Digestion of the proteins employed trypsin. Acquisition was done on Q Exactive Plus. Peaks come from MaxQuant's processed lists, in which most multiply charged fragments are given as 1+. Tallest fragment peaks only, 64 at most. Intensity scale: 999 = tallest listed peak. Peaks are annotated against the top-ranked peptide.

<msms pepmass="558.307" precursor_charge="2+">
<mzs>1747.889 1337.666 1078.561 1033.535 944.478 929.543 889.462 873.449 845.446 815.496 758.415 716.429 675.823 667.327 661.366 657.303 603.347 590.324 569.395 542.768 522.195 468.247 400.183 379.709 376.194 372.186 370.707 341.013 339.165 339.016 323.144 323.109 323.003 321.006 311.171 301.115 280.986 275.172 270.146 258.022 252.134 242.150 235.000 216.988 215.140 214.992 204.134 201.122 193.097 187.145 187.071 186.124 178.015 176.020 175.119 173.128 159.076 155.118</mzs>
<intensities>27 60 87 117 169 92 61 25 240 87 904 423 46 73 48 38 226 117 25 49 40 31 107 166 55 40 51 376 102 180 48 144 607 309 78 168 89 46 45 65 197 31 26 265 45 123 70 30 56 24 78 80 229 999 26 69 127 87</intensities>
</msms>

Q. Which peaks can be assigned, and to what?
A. {"204.134": "y2", "275.172": "y3", "603.347": "y6", "716.429": "y7", "815.496": "y8", "929.543": "y9", "187.071": "b2", "301.115": "b3", "400.183": "b4", "186.124": "y2-H2O", "159.076": "a2", "372.186": "a4"}

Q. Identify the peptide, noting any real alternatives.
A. DANVINTIAGK, 99%

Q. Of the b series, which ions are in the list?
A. b2, b3 and b4.